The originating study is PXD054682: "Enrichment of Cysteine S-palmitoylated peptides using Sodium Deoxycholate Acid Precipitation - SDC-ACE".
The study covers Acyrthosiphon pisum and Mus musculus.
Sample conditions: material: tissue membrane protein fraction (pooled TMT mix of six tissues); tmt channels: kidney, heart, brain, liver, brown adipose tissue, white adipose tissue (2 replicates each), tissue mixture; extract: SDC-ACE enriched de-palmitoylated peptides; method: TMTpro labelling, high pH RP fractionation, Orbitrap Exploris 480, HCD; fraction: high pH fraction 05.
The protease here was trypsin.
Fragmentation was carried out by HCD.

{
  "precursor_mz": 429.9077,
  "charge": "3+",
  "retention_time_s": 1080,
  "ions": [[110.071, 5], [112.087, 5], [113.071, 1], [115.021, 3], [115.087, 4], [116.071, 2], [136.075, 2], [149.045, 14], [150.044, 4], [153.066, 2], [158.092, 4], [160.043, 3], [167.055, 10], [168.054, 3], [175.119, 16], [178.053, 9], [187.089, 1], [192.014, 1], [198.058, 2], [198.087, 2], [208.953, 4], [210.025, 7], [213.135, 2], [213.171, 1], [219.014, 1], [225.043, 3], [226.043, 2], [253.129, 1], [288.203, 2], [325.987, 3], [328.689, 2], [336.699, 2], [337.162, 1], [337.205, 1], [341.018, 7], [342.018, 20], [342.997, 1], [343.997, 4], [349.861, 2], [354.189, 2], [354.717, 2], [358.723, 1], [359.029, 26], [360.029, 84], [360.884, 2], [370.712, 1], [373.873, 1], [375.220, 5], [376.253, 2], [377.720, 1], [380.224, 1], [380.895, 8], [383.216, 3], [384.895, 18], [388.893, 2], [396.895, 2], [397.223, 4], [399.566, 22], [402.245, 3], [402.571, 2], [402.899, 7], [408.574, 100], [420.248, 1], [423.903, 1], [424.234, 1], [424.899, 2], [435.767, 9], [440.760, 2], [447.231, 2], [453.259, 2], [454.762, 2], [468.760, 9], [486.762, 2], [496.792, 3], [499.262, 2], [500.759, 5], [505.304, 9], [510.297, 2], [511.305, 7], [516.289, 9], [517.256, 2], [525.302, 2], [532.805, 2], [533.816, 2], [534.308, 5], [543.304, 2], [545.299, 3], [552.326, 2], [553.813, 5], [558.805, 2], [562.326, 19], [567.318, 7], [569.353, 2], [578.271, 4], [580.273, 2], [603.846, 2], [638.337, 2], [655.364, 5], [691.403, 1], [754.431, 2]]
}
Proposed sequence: M[Oxidation]NRVVRNNLR
Conf.: 99%
Elemental formula: C51H94N22O15S; Precursor error: +1.8 ppm; Intensity explained: 35%; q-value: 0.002; Stretches of unproven order: N2-R3
Explained peaks:
175.119,y1
288.203,y2
402.245,y3
516.289,y4
336.699,y5^2
435.767,y7^2
380.895,y9^3
517.256,b4
500.759,b8^2
158.092,y1-NH3
499.262,y4-NH3
655.364,y5-NH3
754.431,y6-NH3
377.720,y6-NH3^2
505.304,y8-NH3^2
562.326,y9-NH3^2
198.087,b2-CH4SO
354.189,b3-CH4SO
453.259,b4-CH4SO
552.326,b5-CH4SO
408.574,parent-CH4SO^3
423.903,parent-H2O^3
424.234,parent-NH3^3
112.087,R-NH3 immonium